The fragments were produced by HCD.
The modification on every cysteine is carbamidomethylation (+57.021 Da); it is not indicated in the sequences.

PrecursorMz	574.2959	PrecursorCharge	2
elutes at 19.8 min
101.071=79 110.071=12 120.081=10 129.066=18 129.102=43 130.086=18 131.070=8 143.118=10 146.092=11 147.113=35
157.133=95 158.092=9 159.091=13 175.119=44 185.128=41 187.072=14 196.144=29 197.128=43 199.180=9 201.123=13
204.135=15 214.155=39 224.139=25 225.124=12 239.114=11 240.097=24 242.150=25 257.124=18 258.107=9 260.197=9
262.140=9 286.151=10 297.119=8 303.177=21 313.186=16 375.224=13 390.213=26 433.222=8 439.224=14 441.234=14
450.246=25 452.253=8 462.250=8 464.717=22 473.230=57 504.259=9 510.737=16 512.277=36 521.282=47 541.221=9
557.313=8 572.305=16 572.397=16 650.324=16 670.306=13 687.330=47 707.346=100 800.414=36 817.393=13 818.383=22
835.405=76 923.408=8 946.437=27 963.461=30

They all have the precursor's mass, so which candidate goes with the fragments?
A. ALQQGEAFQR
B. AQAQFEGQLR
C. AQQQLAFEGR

It's A: ALQQGEAFQR.

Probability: 99%
Assigned peaks: 175.119: y1 +R; 303.177: y2 +Q; 450.246: y3 +F; 521.282: y4 +A; 650.324: y5 +E; 707.346: y6 +G; 835.405: y7 +Q; 963.461: y8 +Q; 185.128: b2 +AL; 313.186: b3 +Q; 158.092: y1-NH3; 286.151: y2-NH3; 433.222: y3-NH3; 504.259: y4-NH3; 817.393: y7-H2O; 818.383: y7-NH3; 946.437: y8-NH3; 473.230: y8-H2O++; 157.133: a2; 187.072: int(GE); 214.155: int(LQ-CO); 240.097: int(GEA-H2O); 242.150: int(LQ); 257.124: int(QQ); 258.107: int(GEA); 101.071: Imm-Q; 120.081: Imm-F